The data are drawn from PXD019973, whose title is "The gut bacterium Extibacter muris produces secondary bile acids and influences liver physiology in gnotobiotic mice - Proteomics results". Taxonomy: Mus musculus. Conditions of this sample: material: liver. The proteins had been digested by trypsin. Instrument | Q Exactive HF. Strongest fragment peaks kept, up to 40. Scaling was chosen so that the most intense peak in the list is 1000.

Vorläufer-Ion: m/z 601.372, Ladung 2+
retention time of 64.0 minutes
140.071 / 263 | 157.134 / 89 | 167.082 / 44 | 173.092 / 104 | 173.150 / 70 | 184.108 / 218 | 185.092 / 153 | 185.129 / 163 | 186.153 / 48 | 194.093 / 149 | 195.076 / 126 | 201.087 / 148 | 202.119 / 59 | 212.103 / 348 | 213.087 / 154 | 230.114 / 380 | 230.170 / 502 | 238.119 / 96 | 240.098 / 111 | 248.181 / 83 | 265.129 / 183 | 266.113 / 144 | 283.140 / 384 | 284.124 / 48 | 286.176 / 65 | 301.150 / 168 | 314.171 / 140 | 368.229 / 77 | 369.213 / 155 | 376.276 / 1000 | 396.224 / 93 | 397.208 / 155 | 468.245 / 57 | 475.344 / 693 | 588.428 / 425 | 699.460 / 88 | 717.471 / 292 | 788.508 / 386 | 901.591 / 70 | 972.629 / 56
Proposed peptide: QTALAELVK[+229.1629]
Certainty: 99%
Molecular formula: C51[13C]4H97N12[15N]O16
Cleavages seen: 7 of 8
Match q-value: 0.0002
Organism: Mus musculus
Measured neutral mass: 1200.729 Da
Explained peaks:
  376.276 y1
  475.344 y2
  230.170 intact tag
  588.428 y3
  788.508 y5
  283.140 b3-H2O
  230.114 b2
  212.103 b2-H2O
  717.471 y4
  301.150 b3
  185.129 AL internal
  397.208 b4-NH3
  213.087 b2-NH3
  201.087 AE internal
  314.171 LAE internal
  173.092 TA internal
  396.224 b4-H2O
  157.134 AL-CO internal
  699.460 y4-H2O
  901.591 y6
  286.176 TAL internal
  202.119 a2
  468.245 b5-NH3
  972.629 y7
  284.124 b3-NH3